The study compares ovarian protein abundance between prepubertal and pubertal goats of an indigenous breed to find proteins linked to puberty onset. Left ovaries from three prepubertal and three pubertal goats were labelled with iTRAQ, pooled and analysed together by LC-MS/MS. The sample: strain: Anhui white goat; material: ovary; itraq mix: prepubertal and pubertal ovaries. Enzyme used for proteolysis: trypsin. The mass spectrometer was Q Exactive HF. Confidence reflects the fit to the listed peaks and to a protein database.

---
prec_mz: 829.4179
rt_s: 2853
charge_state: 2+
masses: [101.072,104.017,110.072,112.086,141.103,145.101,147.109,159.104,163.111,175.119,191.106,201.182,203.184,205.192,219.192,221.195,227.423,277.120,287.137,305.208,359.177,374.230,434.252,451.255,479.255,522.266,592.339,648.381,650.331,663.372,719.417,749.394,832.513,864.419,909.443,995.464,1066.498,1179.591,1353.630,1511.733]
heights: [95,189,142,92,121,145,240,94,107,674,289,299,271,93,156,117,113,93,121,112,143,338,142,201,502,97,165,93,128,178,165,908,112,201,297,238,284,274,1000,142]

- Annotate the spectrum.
  Q immonium = 101.072, R-17 immonium = 112.086, y(1) = 175.119, FE internal = 277.120, y(2)-17 = 287.137, b(1) = 479.255, y(4) = 522.266, b(2) = 592.339, y(5) = 650.331, b(3) = 663.372, y(6) = 749.394, y(7) = 864.419, b(5) = 909.443, y(8) = 995.464, y(9) = 1066.498, y(10) = 1179.591

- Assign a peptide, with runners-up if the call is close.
  - (itraq8)-C(pam)LAMDVQAFER 90%

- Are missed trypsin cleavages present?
  None present.

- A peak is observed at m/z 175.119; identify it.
  Peak m/z 175.119 -> y(1): the last residue (R), charge 1+.

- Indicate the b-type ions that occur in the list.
  b1, b2, b3 and b5.